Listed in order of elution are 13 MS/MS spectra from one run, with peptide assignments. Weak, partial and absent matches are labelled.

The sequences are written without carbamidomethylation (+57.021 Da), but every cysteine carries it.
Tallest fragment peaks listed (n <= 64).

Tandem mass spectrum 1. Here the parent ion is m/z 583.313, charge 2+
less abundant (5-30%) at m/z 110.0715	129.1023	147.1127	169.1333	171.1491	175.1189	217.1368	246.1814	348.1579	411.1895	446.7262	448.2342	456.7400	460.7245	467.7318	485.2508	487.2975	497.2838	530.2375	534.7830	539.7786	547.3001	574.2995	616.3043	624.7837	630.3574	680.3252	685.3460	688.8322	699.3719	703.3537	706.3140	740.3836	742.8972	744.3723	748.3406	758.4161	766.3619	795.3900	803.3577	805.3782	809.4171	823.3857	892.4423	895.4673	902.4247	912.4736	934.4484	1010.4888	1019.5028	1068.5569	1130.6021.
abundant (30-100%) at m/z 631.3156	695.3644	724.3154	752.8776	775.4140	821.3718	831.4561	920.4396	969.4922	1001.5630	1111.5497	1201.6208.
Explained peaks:
- y1, 147.1127
- y2, 246.1814
- y7, 775.4140
- y8, 912.4736
- y8++, 456.7400
- y9, 969.4922
- y9++, 485.2508
- y10, 1068.5569
- y10++, 534.7830
- b5, 448.2342
- b6, 547.3001
- b8, 821.3718
- b8++, 411.1895
- b9, 920.4396
- b9++, 460.7245
- b10, 1019.5028
- y1-H2O, 129.1023
- b8-H2O, 803.3577
- b9-H2O, 902.4247
- a2, 169.1333
- a9, 892.4423
- imm(H), 110.0715
Proposed sequence: PVGHGVCNVVK 99%
Explained intensity: 39%; Bond coverage: 9 of 10; Order taken from the database: C7-N8

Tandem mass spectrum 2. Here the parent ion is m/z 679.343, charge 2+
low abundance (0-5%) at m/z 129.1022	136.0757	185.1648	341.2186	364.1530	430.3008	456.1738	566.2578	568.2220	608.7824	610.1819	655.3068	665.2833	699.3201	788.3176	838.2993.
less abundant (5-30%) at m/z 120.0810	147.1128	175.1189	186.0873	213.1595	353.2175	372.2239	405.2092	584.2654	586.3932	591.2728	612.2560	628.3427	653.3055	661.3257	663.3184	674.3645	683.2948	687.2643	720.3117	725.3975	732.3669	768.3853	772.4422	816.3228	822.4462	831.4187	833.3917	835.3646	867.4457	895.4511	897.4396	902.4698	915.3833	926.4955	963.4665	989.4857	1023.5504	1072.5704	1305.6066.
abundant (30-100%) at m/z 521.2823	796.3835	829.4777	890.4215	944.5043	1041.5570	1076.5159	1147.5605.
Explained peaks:
- y1, 147.1128
- y4, 430.3008
- y6, 586.3932
- y9, 829.4777
- y10, 944.5043
- y11, 1041.5570
- y11++, 521.2823
- b2, 186.0873
- y1-H2O, 129.1022
- y10-H2O, 926.4955
- y11-H2O, 1023.5504
- b6-H2O, 568.2220
- int GVAL, 341.2186
- int PN(+0.98)GGE, 456.1738
Proposed sequence: ANMPN(+0.98)GGEGVALVK 80% / something else 20%

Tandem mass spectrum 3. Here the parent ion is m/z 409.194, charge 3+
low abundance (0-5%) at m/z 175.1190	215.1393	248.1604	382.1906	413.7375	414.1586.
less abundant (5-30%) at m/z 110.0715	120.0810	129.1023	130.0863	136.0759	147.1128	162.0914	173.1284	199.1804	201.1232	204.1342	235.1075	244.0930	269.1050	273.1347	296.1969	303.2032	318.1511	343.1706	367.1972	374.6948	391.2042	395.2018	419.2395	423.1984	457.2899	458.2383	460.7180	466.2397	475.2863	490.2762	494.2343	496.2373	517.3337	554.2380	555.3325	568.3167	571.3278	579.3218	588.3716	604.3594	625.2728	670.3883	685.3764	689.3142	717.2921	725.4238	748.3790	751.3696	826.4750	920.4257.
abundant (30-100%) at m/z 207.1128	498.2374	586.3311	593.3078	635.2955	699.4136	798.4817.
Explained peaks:
- y1, 147.1128
- y2, 204.1342
- y3, 367.1972
- y4, 498.2374
- y5, 635.2955
- y5++, 318.1511
- y6, 748.3790
- y6++, 374.6948
- y8, 920.4257
- y8++, 460.7180
- y9++, 496.2373
- b2, 235.1075
- y1-H2O, 129.1023
- y1-NH3, 130.0863
- y7-H2O++, 423.1984
- a2, 207.1128
- int AGD, 244.0930
- int LHM, 382.1906
- imm(H), 110.0715
- imm(F), 120.0810
- imm(Y), 136.0759
Proposed sequence: SFAGDLHMYGK 99%
Explained intensity: 38%; Bond coverage: 8 of 10; Order taken from the database: S1-F2, G4-D5

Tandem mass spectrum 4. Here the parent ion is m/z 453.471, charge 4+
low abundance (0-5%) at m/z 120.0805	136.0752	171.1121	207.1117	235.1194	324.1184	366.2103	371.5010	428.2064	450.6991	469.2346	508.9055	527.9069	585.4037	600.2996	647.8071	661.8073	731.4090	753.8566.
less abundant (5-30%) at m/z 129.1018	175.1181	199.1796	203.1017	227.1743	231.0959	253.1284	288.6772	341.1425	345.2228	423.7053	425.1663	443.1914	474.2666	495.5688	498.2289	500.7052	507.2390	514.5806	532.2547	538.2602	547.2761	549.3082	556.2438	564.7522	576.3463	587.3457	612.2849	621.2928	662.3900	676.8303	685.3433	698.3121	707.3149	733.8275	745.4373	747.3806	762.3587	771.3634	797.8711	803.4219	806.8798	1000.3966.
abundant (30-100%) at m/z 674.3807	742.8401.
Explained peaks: no assignments
Proposed sequence: no reliable match

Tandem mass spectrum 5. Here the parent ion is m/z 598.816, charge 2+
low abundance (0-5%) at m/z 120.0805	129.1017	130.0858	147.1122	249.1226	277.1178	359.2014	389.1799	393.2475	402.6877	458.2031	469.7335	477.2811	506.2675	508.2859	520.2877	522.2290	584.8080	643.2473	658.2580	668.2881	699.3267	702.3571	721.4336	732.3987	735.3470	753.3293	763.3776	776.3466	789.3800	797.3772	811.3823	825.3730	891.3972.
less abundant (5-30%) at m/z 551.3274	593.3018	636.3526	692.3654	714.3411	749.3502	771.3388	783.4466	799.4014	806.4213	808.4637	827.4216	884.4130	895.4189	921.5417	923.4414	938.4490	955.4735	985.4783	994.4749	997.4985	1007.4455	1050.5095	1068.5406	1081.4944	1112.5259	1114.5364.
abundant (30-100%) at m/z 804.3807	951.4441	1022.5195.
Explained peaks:
- y1, 147.1122
- y3, 393.2475
- y6, 714.3411
- y7, 827.4216
- y8, 955.4735
- b8, 804.3807
- b9, 951.4441
- b10, 1050.5095
- y1-H2O, 129.1017
- y1-NH3, 130.0858
- y8-NH3, 938.4490
- y8-NH3++, 469.7335
- a10, 1022.5195
- imm(F), 120.0805
Proposed sequence: AGIQLSPDFVK, carrying a sodium ion in place of a proton (+21.982 Da) at an undetermined site 90%

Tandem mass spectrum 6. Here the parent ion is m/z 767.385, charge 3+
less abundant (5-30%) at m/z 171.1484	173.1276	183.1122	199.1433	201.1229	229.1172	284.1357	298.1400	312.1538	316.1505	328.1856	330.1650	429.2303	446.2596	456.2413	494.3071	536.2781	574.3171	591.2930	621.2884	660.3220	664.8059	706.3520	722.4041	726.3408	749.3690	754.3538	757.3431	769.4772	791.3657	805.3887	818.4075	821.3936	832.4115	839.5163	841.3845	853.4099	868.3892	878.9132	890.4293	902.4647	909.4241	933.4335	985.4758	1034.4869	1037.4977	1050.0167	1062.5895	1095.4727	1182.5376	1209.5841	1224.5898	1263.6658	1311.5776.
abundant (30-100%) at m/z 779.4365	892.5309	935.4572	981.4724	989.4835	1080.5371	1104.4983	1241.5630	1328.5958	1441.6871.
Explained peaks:
- y4, 446.2596
- y5, 574.3171
- y8, 902.4647
- y9, 989.4835
- y10, 1104.4983
- y11, 1241.5630
- y11++, 621.2884
- y12, 1328.5958
- y12++, 664.8059
- y13, 1441.6871
- y15++, 821.3936
- y16++, 878.9132
- y17++, 935.4572
- b2, 201.1229
- b3, 330.1650
- b4, 429.2303
- y12-NH3, 1311.5776
- b2-H2O, 183.1122
- b3-H2O, 312.1538
- a2, 173.1276
- int EV, 229.1172
- int LDS-H2O, 298.1400
- int LDS, 316.1505
- int VLD, 328.1856
Proposed sequence: VTEVLDSILSHDSAEQQAEVK as its M+2 isotope 99%
Explained intensity: 44%; Bond coverage: 13 of 20; Order taken from the database: V1-T2, S7-I8, A14-Q16, A18-K21

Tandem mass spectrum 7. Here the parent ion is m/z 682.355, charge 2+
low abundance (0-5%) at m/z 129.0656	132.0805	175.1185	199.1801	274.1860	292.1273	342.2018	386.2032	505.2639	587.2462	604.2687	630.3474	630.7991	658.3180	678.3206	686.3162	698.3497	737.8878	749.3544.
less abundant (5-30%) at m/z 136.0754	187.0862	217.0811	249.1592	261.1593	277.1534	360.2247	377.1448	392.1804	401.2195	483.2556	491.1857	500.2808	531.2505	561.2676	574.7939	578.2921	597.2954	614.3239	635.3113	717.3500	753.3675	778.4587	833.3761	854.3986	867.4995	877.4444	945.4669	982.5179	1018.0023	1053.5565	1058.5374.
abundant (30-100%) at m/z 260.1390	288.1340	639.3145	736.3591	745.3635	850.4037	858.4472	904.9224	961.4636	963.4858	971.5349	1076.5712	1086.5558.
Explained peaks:
- y1, 175.1185
- y2, 274.1860
- y4, 500.2808
- y5, 614.3239
- y6, 745.3635
- y7, 858.4472
- y8, 971.5349
- y9, 1086.5558
- b2, 277.1534
- b3, 392.1804
- b4, 505.2639
- y3-NH3, 386.2032
- y4-NH3, 483.2556
- y5-NH3, 597.2954
- a2, 249.1592
- int LDL, 342.2018
- imm(Y), 136.0754
Proposed sequence: YLDLIMNPEVR as its M+1 isotope 99%
Explained intensity: 30%; Bond coverage: 8 of 10; Order taken from the database: Y1-L2, P8-E9

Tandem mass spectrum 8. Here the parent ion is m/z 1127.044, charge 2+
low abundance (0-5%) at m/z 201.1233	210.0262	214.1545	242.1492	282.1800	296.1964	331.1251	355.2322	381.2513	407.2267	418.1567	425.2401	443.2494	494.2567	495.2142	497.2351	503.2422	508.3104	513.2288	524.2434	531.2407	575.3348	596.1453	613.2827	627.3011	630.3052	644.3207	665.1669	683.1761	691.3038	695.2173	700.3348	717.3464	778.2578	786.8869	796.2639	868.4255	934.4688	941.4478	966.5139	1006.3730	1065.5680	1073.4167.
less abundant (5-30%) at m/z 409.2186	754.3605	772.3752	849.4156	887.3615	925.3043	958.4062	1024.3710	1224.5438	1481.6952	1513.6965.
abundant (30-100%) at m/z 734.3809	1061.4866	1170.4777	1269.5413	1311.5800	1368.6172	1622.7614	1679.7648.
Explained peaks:
- y3, 409.2186
- y4, 524.2434
- y6, 734.3809
- y7, 849.4156
- y9, 1061.4866
- y10, 1224.5438
- y11, 1311.5800
- y14, 1622.7614
- y15, 1679.7648
- b2, 201.1233
- b4, 443.2494
- y6-NH3, 717.3464
- y13-H2O++, 754.3605
- b3-H2O, 296.1964
- b4-H2O, 425.2401
Proposed sequence: LSIEQ(+0.98)GPTLSYPDDPIDAYR as its M+2 isotope 50% / LSIEQGPTLSYPDDPIDAYR as its M+3 isotope 40%
The extra dalton could be deamidation or an isotope peak.

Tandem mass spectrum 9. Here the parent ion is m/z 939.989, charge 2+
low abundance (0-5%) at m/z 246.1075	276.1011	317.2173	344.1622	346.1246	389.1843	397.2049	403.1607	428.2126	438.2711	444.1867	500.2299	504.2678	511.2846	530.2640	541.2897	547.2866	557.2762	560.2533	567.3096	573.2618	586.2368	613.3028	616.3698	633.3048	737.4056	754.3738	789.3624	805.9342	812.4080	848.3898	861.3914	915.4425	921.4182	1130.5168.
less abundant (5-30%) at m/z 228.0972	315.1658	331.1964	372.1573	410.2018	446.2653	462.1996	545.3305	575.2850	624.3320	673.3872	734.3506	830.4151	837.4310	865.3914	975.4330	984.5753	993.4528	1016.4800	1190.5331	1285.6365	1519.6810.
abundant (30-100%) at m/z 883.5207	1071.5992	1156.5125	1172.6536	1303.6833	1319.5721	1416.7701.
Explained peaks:
- y3, 317.2173
- y4, 446.2653
- y5, 545.3305
- y6, 616.3698
- y7, 673.3872
- y9, 883.5207
- y10, 984.5753
- y11, 1071.5992
- y12, 1172.6536
- y13, 1303.6833
- y14, 1416.7701
- b3, 315.1658
- b4, 462.1996
- b5, 575.2850
- y16-H2O++, 837.4310
- b4-H2O, 444.1867
- b5-CH4SO, 511.2846
- b5-H2O, 557.2762
- b7-H2O, 789.3624
- a5, 547.2866
- int QM(+15.99), 276.1011
- int QM(+15.99)I, 389.1843
- int PIGAV, 438.2711
- int PIGAVE, 567.3096
Proposed sequence: SVQM(+15.99)IMTSTPIGAVEGLK as its M+1 isotope 99%
Explained intensity: 62%; Bond coverage: 12 of 17; Order taken from the database: S1-Q3, P10-I11, G16-K18

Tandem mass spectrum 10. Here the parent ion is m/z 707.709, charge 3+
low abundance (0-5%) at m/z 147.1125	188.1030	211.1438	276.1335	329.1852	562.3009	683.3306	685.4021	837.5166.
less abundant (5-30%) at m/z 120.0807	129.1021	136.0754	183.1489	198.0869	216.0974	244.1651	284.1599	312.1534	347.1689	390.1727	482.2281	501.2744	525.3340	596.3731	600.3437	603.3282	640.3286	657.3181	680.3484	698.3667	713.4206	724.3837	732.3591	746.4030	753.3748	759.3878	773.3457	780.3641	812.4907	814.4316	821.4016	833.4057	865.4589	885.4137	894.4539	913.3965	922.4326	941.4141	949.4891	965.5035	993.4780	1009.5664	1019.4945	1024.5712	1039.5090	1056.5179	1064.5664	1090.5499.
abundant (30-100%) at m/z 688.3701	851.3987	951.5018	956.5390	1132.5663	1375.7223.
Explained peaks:
- y1, 147.1125
- y2, 244.1651
- y5, 525.3340
- y6, 596.3731
- y8, 951.5018
- y12, 1375.7223
- y12++, 688.3701
- b2, 216.0974
- b3, 329.1852
- y1-H2O, 129.1021
- b2-H2O, 198.0869
- b3-NH3, 312.1534
- b11-H2O, 1039.5090
- a2, 188.1030
- int GAF, 276.1335
- int GAFA, 347.1689
- int PDVIH, 562.3009
- int PDVIHW(+31.99), 780.3641
- imm(F), 120.0807
Proposed sequence: NTIGAFAAPDVIHW(+31.99)APALPK 40% / something else 60%

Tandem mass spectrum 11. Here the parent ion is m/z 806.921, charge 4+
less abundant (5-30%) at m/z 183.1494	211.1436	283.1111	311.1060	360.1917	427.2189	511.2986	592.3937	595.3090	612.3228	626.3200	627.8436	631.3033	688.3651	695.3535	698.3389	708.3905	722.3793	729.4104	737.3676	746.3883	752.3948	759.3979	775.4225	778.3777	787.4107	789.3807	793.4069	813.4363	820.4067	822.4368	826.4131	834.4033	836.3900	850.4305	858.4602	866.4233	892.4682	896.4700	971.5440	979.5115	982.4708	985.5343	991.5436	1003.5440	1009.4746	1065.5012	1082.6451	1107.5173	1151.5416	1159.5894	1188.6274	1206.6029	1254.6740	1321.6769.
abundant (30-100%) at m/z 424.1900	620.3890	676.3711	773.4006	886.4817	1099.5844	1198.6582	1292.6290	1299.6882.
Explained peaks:
- y4, 511.2986
- y5, 626.3200
- y6, 773.4006
- y7, 886.4817
- y8, 985.5343
- y9, 1099.5844
- y10, 1198.6582
- y11, 1299.6882
- b2, 311.1060
- b3, 424.1900
- b3-CH4SO, 360.1917
- a2, 283.1111
- int PLSE, 427.2189
- int PLSEPA, 595.3090
- int PLKDDE, 698.3389
Proposed sequence: M(+15.99)YLPLSEPAPLKDDEPITVNVLFN(+0.98)HVQK 85% / something else 15%
Explained intensity: 38%; Bond coverage: 10 of 27; Order taken from the database: M1-Y2, P4-I17, H25-K28

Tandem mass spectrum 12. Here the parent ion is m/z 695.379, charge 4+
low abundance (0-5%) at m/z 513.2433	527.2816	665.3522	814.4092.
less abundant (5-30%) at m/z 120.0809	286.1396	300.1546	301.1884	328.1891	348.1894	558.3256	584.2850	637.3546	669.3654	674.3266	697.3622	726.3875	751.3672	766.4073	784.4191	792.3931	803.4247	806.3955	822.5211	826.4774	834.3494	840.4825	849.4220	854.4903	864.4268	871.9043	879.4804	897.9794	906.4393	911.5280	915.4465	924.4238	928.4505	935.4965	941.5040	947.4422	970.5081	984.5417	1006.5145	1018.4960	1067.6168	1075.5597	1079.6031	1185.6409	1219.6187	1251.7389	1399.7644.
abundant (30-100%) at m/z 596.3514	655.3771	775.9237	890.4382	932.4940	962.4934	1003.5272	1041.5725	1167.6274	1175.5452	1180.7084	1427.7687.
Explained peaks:
- y3, 348.1894
- y5, 558.3256
- y6, 655.3771
- y6++, 328.1891
- y7, 784.4191
- y9, 984.5417
- y15++, 826.4774
- y19++, 1041.5725
- b3, 300.1546
- b6, 697.3622
- b13++, 726.3875
- b14++, 775.9237
- b16++, 897.9794
- b17++, 941.5040
- y6-H2O, 637.3546
- y7-H2O, 766.4073
- y8-H2O, 879.4804
- b17-H2O++, 932.4940
- int DLFH, 513.2433
- imm(F), 120.0809
Proposed sequence: IADLFHPSFVRPAVPFSIEPPLSNK 90%
Explained intensity: 38%; Bond coverage: 11 of 24; Order taken from the database: I1-D3, L4-H6, P7-V10, R11-A13, P15-F16, P21-L22, S23-K25

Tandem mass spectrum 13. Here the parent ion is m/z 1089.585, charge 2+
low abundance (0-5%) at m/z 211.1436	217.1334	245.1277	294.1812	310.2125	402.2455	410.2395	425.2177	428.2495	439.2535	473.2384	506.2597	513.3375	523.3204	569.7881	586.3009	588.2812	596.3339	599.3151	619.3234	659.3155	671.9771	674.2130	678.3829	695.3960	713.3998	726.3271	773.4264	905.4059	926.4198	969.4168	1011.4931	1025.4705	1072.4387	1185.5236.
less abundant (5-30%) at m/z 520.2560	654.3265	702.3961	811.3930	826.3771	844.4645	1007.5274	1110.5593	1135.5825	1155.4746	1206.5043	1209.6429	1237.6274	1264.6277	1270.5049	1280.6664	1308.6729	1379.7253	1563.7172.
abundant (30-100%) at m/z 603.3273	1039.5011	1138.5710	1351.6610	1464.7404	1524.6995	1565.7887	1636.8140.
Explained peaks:
- y5, 603.3273
- y6, 702.3961
- y7, 773.4264
- y8, 844.4645
- y9, 1007.5274
- y10, 1135.5825
- y11, 1264.6277
- y12, 1351.6610
- y13, 1464.7404
- y14, 1565.7887
- y15, 1636.8140
- b4, 428.2495
- y5-NH3, 586.3009
- b4-H2O, 410.2395
- b5-H2O, 523.3204
- b7-H2O, 695.3960
- int ML-CO, 217.1334
- int ML, 245.1277
Proposed sequence: IVNTLATLSEQYAAVPMLSR as its M+1 isotope 99%
Explained intensity: 54%; Bond coverage: 12 of 19; Order taken from the database: I1-T4, P16-R20

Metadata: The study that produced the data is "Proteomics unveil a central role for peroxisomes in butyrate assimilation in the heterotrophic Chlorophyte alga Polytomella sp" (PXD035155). Biological source: Polytomella sp. SAG 198.80. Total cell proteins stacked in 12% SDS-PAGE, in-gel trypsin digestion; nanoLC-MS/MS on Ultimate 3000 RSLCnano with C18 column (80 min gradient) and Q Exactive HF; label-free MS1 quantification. Sample conditions: strain: SAG 198.80; material: cells; medium: HBP medium with butyrate (1 gC/L); time: exponential growth phase. Proteins were cut into peptides with trypsin. The instrument in this experiment was Q Exactive HF.